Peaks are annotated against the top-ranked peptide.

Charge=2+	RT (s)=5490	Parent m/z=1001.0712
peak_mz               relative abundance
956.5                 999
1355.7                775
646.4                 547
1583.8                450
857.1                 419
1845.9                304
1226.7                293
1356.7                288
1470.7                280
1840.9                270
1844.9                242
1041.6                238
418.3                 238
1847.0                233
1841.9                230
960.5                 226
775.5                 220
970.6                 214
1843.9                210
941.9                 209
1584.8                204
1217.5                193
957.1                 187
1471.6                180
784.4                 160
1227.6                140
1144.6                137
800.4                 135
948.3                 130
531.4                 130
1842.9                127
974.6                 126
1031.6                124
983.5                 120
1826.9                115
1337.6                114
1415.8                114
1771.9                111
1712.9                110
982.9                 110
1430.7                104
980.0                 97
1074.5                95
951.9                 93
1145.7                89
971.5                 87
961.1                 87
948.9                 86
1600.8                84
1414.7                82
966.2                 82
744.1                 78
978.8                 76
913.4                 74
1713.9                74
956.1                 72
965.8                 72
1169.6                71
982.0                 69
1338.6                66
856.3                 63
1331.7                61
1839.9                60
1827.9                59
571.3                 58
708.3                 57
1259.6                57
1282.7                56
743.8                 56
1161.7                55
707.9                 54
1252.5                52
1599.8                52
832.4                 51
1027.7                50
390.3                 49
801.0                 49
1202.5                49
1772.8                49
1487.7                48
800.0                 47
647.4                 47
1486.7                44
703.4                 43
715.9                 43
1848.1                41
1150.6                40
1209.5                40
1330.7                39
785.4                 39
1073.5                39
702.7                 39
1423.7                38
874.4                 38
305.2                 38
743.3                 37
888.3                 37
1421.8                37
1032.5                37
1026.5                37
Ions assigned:
390.3 a1
418.3 b1
531.4 b2
571.3 y5
646.4 b3
647.4 b3+i
775.5 b4
784.4 y7
785.4 y7+i
832.4 b5
913.4 y8
960.5 b6
970.6 y9
971.5 y9+i
1031.6 b7
1032.5 b7+i
1041.6 y10
1169.6 y11
1209.5 y12-NH3
1217.5 b9
1226.7 y12
1227.6 y12+i
1331.7 b10
1337.6 y13-H2O
1355.7 y13
1356.7 y13+i
1430.7 b11
1470.7 y14
1471.6 y14+i
1487.7 b12
1583.8 y15
1584.8 y15+i
1600.8 b13
1713.9 b14
1826.9 b15
1827.9 b15+i
Top candidate: [+304.2071]-LLDEGQAGENVGLLLR (almost certain)
Mods: a TMTpro tag on the N-terminus
Calculated monoisotopic mass: 2000.1227 Da
Error: +2.6 ppm
Share of listed intensity explained: 46%
Bond coverage: 15 of 15
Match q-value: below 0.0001
Source protein: Elongation factor Tu (tuf, A0A291QDM5)
Taxon: Streptomyces formicae
Measured neutral mass: 2000.128 Da

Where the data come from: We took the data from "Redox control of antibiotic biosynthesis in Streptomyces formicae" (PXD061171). The biological source of the sample is Streptomyces formicae. Experimental condition: material: whole-cell biomass; medium: SFM agar; time: 5 days growth. Digest: trypsin. Fragmentation was carried out by CID, with Orbitrap Eclipse as the instrument. The fragment scans are low resolution (about ±0.5 m/z).